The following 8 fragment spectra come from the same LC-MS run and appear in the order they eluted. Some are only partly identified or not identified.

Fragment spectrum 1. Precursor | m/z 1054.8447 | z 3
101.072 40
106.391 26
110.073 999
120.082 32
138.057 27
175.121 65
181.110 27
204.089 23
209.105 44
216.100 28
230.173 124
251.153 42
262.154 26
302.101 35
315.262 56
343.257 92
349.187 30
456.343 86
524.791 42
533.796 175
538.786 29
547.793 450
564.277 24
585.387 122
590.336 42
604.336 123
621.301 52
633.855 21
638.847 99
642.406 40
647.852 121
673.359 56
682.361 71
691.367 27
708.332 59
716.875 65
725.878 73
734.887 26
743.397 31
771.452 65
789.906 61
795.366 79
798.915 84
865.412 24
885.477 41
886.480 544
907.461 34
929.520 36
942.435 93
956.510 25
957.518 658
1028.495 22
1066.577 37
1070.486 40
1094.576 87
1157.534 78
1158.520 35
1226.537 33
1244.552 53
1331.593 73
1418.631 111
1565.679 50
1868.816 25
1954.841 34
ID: [TMT6plex]-LLEGEDAHLSSSQFSSSSQFSSGSQSSR at M+1
Confidence in the match: confident
Calculated mass: 3160.4748 Da
Fragment annotation:
mz,ion
101.072,imm(Q)
110.073,imm(H)
120.082,imm(F)
175.121,y1
181.110,int(AH-28)
209.105,int(AH)
216.100,int(SQ)
230.173,whole tag
251.153,int(HL)
262.154,y2
302.101,int(GED)
315.262,a1
343.257,b1
349.187,y3
456.343,b2
538.786,b8-18(2+)
547.793,b8(2+)
564.277,y5
585.387,b3
604.336,b9(2+)
621.301,y6
638.847,b10-18(2+)
642.406,b4
647.852,b10(2+)
682.361,b11-18(2+)
691.367,b11(2+)
708.332,y7
725.878,b12-18(2+)
734.887,b12(2+)
771.452,b5
789.906,b13-18(2+)
795.366,y8
798.915,b13(2+)
886.480,b6
907.461,b15-17(2+)
929.520,a7
942.435,y9
957.518,b7
1066.577,a8
1070.486,y10
1094.576,b8
1157.534,y11
1244.552,y12
1331.593,y13
1418.631,y14
1954.841,y19

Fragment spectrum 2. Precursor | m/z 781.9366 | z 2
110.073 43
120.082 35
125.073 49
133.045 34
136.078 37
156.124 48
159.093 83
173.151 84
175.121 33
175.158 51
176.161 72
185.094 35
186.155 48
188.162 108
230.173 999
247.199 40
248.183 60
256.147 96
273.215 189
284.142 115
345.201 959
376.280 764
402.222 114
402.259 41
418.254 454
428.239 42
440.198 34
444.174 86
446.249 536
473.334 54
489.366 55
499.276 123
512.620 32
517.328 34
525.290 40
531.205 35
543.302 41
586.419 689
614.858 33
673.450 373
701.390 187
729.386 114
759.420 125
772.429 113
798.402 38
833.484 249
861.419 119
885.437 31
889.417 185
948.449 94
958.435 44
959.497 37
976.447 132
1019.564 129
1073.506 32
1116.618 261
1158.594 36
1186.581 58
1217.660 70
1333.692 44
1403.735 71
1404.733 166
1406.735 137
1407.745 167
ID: [TMT6plex]-DTPWC[Carbamidomethyl]SPIK[TMT6plex] at M+1
Confidence in the match: confident
Calculated mass: 1560.8376 Da
Fragment annotation:
mz,ion
133.045,imm(C(cam))
159.093,imm(W)
185.094,int(SP)
230.173,whole tag
256.147,int(PW-28)
284.142,int(PW)
345.201,b1
376.280,y1
418.254,a2
428.239,b2-18
444.174,int(PWC[Carbamidomethyl])
446.249,b2
489.366,y2
525.290,b3-18
531.205,int(PWC[Carbamidomethyl]S)
543.302,b3
586.419,y3
673.450,y4
701.390,a4
729.386,b4
772.429,prec-18(2+)
833.484,y5
861.419,a5
889.417,b5
948.449,a6
958.435,b6-18
976.447,b6
1019.564,y6
1073.506,b7
1116.618,y7
1158.594,a8
1186.581,b8
1217.660,y8

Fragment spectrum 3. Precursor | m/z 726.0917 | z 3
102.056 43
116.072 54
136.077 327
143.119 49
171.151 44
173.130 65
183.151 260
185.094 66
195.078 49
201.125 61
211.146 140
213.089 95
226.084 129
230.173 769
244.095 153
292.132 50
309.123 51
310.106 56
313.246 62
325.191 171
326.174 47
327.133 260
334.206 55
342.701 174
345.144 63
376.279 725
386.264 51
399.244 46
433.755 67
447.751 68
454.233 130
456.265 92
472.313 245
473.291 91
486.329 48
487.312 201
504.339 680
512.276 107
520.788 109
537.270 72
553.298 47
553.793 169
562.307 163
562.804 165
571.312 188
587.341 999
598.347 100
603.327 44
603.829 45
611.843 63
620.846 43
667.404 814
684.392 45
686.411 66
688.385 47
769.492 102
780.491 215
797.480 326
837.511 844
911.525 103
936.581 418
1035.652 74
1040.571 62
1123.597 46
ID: NK[TMT6plex]DPLNETVVGLYQK[TMT6plex]
Confidence in the match: confident
Calculated mass: 2175.2305 Da
Fragment annotation:
mz,ion
102.056,imm(E)
136.077,imm(Y)
173.130,int(TV-28)
183.151,int(PL-28)
185.094,int(DP-28)
201.125,int(TV)
211.146,int(PL)
213.089,int(DP)
226.084,int(NE-18)
230.173,whole tag
244.095,int(NE)
292.132,int(YQ)
325.191,int(PLN)
326.174,int(DPL)
327.133,int(NET-18)
334.206,y3(2+)
342.701,b4(2+)
345.144,int(NET)
376.279,y1
399.244,b5(2+)
447.751,b6-17(2+)
454.233,int(PLNE)
456.265,b6(2+)
472.313,b2
486.329,y2-18
487.312,y2-17
504.339,y2
512.276,b7-17(2+)
520.788,b7(2+)
562.307,b8-18(2+)
562.804,b8-17(2+)
571.312,b8(2+)
587.341,b3
611.843,b9-18(2+)
620.846,b9(2+)
667.404,y3
684.392,b4
780.491,y4
797.480,b5
837.511,y5
911.525,b6
936.581,y6
1035.652,y7
1040.571,b7
1123.597,b8-18

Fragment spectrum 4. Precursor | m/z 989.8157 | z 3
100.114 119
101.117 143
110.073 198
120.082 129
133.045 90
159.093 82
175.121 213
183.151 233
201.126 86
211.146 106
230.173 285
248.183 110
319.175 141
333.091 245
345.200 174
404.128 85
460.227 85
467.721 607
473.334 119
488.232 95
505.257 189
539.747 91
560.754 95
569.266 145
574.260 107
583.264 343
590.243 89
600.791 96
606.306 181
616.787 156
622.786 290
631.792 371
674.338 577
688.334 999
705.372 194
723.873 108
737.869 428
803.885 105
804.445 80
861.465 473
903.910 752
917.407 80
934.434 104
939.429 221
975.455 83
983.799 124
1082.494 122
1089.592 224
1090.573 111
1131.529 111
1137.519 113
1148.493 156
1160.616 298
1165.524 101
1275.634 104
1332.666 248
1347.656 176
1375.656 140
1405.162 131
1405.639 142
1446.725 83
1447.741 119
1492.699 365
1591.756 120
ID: [TMT6plex]-DTC[Carbamidomethyl]RGDSGSPLVC[Carbamidomethyl]GDAVEGVVTWGSR at M+1
Confidence in the match: confident
Calculated mass: 2965.3861 Da
Fragment annotation:
mz,ion
133.045,imm(C(cam))
159.093,imm(W)
175.121,y1
183.151,int(PL-28)
201.126,int(VT)
211.146,int(PL)
230.173,whole tag
319.175,y3
333.091,int(C[Carbamidomethyl]GD)
345.200,b1
404.128,int(C[Carbamidomethyl]GDA)
467.721,b6(2+)
488.232,y4-17
505.257,y4
539.747,b8(2+)
574.260,b9-18(2+)
583.264,b9(2+)
606.306,y5
622.786,b10-18(2+)
631.792,b10(2+)
688.334,b11(2+)
705.372,y6
737.869,b12(2+)
804.445,y7
861.465,y8
903.910,b15(2+)
917.407,b6-17
934.434,b6
939.429,b16(2+)
983.799,prec-17(3+)
1131.529,b20(2+)
1137.519,a9
1148.493,b9-17
1160.616,y11
1165.524,b9
1275.634,y12
1332.666,y13
1347.656,a11
1375.656,b11
1492.699,y14
1591.756,y15

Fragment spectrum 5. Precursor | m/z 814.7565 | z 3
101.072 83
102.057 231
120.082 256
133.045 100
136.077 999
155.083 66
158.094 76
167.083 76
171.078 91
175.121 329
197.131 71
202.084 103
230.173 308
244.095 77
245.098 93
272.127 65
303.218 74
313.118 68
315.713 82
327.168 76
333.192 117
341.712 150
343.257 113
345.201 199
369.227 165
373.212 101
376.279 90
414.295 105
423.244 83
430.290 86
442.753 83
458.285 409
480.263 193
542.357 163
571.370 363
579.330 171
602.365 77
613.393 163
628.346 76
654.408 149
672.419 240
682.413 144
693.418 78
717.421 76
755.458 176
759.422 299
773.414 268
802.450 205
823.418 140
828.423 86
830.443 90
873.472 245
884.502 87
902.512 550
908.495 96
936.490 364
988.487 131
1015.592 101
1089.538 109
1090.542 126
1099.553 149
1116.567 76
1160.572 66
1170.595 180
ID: [TMT6plex]-DIITTELNSATDNPM[Oxidation]VFASR at M+2
Confidence in the match: leaning
Other possibilities: [TMT6plex]-DIITTELNSATDNP[Oxidation]MVFASR at M+2 (doubtful)
Positional isomers that this scan does not fully resolve.
Fragment annotation for the first candidate:
mz,ion
102.057,imm(E)
120.082,imm(F)
158.094,y1-17
175.121,y1
230.173,whole tag
333.192,y3
345.201,b1
430.290,a2
458.285,b2
480.263,y4
571.370,b3
579.330,y5
654.408,b4-18
672.419,b4
755.458,b5-18
759.422,y7-64
823.418,y7
884.502,b6-18
902.512,b6
1015.592,b7
1089.538,y10-64
1090.542,y10-64 iso1

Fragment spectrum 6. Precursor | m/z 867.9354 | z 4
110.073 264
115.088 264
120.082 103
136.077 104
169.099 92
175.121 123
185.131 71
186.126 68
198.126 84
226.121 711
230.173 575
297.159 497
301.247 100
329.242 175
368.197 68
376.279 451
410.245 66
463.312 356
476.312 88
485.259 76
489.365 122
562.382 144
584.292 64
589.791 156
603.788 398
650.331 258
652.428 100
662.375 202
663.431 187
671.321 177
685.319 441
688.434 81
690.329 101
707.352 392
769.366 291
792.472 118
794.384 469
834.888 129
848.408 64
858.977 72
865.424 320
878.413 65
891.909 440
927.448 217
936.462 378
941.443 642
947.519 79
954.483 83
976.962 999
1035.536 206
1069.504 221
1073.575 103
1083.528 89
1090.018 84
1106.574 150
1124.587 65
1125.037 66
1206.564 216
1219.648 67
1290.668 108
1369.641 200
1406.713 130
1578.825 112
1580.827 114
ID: [TMT6plex]-FC[Carbamidomethyl]QEFQHYPAMGGVAPQALAVAASGPGSSFR at M+1
Confidence in the match: confident
Calculated mass: 3466.6754 Da
Fragment annotation:
mz,ion
110.073,imm(H)
120.082,imm(F)
136.077,imm(Y)
169.099,int(PA)
175.121,y1
185.131,int(AL)
198.126,int(PQ-28)
226.121,int(PQ)
230.173,whole tag
297.159,int(APQ)
368.197,int(APQA)
410.245,int(PQAL)
603.788,b7(2+)
650.331,y6
685.319,b8(2+)
690.329,y7-17
707.352,y7
769.366,b10(2+)
794.384,b4
834.888,b11(2+)
865.424,y9
891.909,b13(2+)
936.462,y10
941.443,b5
976.962,b15(2+)
1035.536,y11
1069.504,b6
1106.574,y12
1125.037,b18(2+)
1206.564,b7
1219.648,y13
1369.641,b8

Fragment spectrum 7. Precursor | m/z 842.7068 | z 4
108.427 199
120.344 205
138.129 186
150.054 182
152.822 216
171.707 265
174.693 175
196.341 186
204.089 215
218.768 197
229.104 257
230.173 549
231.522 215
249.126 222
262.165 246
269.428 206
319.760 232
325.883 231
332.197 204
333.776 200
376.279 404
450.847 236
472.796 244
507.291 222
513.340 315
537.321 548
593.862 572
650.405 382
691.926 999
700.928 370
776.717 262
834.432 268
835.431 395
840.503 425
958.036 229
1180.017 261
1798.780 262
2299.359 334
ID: [TMT6plex]-K[TMT6plex]IEDELITFVC[Carbamidomethyl]ETASATC[Carbamidomethyl]PMVHK[TMT6plex] at M+1
Confidence in the match: fairly confident
Calculated mass: 3365.7642 Da
Fragment annotation:
mz,ion
230.173,whole tag
376.279,y1
472.796,b4(2+)
513.340,y2
537.321,b5(2+)
593.862,b6(2+)
650.405,b7(2+)
691.926,b8-18(2+)
700.928,b8(2+)
840.503,y5

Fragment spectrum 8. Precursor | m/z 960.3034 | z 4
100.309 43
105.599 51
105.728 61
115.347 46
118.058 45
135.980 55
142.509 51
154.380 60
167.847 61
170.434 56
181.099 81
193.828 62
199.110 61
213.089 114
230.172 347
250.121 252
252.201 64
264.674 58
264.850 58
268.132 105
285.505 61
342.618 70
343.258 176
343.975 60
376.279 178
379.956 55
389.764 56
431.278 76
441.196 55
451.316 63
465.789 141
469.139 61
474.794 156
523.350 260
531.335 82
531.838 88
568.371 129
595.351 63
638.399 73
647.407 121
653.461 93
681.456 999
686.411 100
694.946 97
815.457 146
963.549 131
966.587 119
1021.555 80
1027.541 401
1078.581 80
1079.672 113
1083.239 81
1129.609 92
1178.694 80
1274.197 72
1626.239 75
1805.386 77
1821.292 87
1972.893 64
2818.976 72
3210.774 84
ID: [TMT6plex]-LPAGLPTSLLTLYLDN[Deamidated]NK[TMT6plex]ISNIPDEYFK[TMT6plex]
Confidence in the match: leaning
Other possibilities: [TMT6plex]-LPAGLPTSLLTLYLDNN[Deamidated]K[TMT6plex]ISNIPDEYFK[TMT6plex] (doubtful); [TMT6plex]-LPAGLPTSLLTLYLDNNK[TMT6plex]ISN[Deamidated]IPDEYFK[TMT6plex] (doubtful)
Fragment annotation for the first candidate:
mz,ion
181.099,int(PT-18)
199.110,int(PT)
213.089,int(PD)
230.172,whole tag
343.258,b1
376.279,y1
523.350,y2
568.371,b4
653.461,a5
681.456,b5
686.411,y3
815.457,y4
963.549,y12(2+)
966.587,b8
1027.541,y6
1078.581,y14(2+)
1079.672,b9

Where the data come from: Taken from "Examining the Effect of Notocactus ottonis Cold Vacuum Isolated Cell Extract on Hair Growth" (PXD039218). Experimental condition: organism: Mus musculus; material: skin; treatment: vehicle (propylene glycol, ethanol, water); time: 1 week; fraction: 4. enzyme=trypsin. Spectra were recorded on Q Exactive using HCD fragmentation.